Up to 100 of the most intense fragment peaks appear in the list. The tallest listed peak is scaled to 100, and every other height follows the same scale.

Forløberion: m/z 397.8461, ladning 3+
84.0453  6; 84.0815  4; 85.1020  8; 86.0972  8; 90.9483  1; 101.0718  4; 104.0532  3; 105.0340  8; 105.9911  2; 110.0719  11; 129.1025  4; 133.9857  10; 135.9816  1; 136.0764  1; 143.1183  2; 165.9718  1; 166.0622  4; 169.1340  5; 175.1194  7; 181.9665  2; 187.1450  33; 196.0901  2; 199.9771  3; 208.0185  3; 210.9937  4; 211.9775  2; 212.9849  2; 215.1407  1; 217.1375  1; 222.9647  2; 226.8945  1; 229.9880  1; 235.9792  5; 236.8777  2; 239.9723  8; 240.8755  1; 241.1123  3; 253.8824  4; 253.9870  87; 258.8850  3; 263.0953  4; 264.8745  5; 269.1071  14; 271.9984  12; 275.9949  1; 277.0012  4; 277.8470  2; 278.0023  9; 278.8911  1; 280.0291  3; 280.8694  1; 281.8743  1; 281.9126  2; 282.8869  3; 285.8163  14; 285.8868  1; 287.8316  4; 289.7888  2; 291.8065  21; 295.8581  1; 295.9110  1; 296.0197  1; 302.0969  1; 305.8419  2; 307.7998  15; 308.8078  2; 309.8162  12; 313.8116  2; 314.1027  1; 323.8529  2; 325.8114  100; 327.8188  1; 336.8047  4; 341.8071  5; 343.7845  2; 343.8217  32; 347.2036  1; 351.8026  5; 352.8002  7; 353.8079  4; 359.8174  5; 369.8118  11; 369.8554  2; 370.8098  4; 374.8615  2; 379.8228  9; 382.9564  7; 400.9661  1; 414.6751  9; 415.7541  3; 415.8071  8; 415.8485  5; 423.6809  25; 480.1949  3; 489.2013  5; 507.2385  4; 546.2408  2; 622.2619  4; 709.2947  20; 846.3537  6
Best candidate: TLMHSDC(cam)TAR
Reliability: 99%
Also possible: nothing close
PTMs: carbamidomethylation on C7 | Formula: C46H78N16O17S2 | Calculated mass: 1190.5172 Da | Error: -0.6 ppm | Intensity explained: 20% | Cleavages seen: 7 of 9
Fragment assignments: 175.1194 (y1+ +R), 347.2036 (y3+ +TA), 507.2385 (y4+ +C(cam)), 622.2619 (y5+ +D), 709.2947 (y6+ +S), 846.3537 (y7+ +H), 423.6809 (y7++), 489.2013 (y8++ +M), 215.1407 (b2+ +TL), 414.6751 (y7-H2O++), 480.1949 (y8-H2O++), 187.1450 (a2+), 86.0972 (imm. L/I), 104.0532 (imm. M), 110.0719 (imm. H)

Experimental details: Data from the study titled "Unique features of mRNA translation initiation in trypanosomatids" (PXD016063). Organisms in this study: Leishmania tarentolae and Trypanosoma cruzi strain CL Brener. Peptides were produced with trypsin as the protease. MS/MS acquired on Q Exactive.